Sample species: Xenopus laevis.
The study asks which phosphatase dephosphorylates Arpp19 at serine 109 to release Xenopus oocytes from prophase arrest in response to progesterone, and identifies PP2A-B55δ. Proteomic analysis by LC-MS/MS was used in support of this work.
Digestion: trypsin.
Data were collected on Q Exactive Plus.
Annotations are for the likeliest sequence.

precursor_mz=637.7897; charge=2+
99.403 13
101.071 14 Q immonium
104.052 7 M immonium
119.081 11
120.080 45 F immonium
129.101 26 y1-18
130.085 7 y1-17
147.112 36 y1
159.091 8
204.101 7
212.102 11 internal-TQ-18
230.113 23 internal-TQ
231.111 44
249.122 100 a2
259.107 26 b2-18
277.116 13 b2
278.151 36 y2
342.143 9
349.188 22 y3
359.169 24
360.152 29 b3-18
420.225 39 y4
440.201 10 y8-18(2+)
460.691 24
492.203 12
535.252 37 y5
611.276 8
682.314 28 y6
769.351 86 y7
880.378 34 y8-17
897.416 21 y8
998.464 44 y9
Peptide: EFTQSFDAAMK [almost certain, 99%]
Modified residues: none
Elemental formula: C56H83N13O19S
Bonds covered: 9 of 10
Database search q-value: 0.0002
Neutral mass: 1273.565 Da
Order not shown by the fragments: E1-F2